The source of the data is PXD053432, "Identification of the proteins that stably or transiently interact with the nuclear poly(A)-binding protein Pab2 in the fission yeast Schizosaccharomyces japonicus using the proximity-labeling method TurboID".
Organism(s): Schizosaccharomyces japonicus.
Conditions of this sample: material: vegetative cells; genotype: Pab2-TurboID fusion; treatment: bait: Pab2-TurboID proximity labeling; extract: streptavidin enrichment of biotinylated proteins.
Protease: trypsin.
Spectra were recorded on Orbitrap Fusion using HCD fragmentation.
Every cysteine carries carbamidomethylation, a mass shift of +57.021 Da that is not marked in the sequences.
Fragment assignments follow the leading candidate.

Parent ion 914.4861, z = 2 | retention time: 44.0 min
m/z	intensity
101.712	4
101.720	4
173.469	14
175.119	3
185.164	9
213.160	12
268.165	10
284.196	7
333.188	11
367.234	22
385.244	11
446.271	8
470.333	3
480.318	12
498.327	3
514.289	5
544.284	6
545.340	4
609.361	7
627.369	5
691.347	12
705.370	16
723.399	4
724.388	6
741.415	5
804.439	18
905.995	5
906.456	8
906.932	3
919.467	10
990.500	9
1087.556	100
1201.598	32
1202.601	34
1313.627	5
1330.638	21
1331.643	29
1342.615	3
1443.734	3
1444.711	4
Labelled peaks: {"y10": 1087.56, "y11 13C": 1202.60, "y11": 1201.60, "y12 13C": 1331.64, "b4-H2O": 367.23, "y12": 1330.64, "y7": 804.44, "y6": 705.37, "b2": 213.16, "b5-H2O": 480.32, "b4": 385.24, "y3": 333.19, "y8": 919.47, "y9": 990.50, "a2": 185.16, "y4": 446.27, "b3": 284.20, "b6-H2O": 609.36, "y10^2+": 544.28, "b7-NH3": 724.39, "b7": 741.42, "b6": 627.37, "b7-H2O": 723.40, "y5": 545.34, "b5": 498.33, "a5": 470.33, "y1": 175.12, "y13": 1443.73}
Likeliest peptide: VIATIENPADVCVISAR
Reliability: 0.99
Lower-ranked matches: none close
Theoretical neutral mass: 1826.9560 Da
Matched intensity: 84%
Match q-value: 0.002
Source protein: Small ribosomal subunit protein uS2B (rps0b, B6K1S2)
Position in protein: 67-83
Observed mass: 1826.958 Da
Order not shown by the fragments: V1-I2, S15-A16